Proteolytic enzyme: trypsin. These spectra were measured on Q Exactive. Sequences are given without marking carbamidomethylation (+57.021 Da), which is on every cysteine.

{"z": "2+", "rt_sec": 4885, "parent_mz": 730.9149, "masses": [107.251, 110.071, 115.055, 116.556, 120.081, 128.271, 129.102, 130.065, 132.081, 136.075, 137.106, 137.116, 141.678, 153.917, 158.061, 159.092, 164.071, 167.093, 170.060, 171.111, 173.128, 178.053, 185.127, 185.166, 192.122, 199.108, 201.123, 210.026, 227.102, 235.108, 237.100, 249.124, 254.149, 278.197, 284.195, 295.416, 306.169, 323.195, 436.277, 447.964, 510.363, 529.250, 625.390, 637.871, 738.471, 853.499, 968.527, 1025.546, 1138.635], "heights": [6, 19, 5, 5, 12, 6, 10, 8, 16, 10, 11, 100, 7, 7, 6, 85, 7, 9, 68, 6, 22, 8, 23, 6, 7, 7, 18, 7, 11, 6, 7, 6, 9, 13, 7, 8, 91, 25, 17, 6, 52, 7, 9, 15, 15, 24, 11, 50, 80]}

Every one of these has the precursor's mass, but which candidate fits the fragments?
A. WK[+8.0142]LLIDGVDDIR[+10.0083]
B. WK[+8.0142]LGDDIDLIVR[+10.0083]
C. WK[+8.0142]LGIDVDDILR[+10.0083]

B, that is, WK[+8.0142]LGDDIDLIVR[+10.0083].

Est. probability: 0.99
Annotated peaks: {"immonium W": 159.092, "internal-LG": 171.111, "y1": 185.127, "y2": 284.195, "b2-NH3": 306.169, "b2": 323.195, "b3": 436.277, "y4": 510.363, "y5": 625.390, "y11²⁺": 637.871, "y6": 738.471, "y7": 853.499, "y8": 968.527, "y9": 1025.546, "y10": 1138.635}